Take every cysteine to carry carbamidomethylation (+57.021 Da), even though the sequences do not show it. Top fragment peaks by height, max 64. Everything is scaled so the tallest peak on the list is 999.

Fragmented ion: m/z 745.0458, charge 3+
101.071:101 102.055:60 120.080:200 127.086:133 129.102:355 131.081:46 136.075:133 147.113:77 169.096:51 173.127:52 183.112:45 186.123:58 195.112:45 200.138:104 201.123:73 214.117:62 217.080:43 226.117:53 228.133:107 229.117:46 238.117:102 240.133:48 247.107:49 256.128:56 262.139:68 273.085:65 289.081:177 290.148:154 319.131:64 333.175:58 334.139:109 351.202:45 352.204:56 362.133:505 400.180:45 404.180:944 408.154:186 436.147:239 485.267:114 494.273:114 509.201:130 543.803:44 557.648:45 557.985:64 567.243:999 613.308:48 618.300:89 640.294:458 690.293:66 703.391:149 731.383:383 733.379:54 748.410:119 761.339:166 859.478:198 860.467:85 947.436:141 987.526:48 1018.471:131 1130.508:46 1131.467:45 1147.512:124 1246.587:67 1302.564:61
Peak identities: y1 147.113 | y2 262.139 | y3 333.175 | y6 690.293 | y7 761.339 | y9 947.436 | y10 1018.471 | y11 1147.512 | y12 1246.587 | b6 618.300 | b7 731.383 | b8 859.478 | b9 987.526 | b9²⁺ 494.273 | b10²⁺ 543.803 | y1-H2O 129.102 | y11-NH3 1130.508 | b9-H2O²⁺ 485.267 | a2 131.081 | a7 703.391 | imm(Q) 101.071 | imm(E) 102.055
Leading candidate: SAMRTAIKQVEASVANNEADK
Certainty: very strong, 99%
PTMs: none; Error: -0.6 ppm; Matched intensity: 30%; Bond coverage: 12 of 20; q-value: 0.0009; Organism: Bacillus subtilis; Precursor neutral mass: 2232.116 Da; Residues whose order the peaks leave open: S1-A6, S13-V14, N16-E18

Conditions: Sample from Bacillus subtilis subsp. subtilis str. 168. Sample details: strain: 168 trp+; material: cells (intracellular proteins); extract: Lys-C digest; method: Q Exactive, HCD. Fragmentation used: HCD.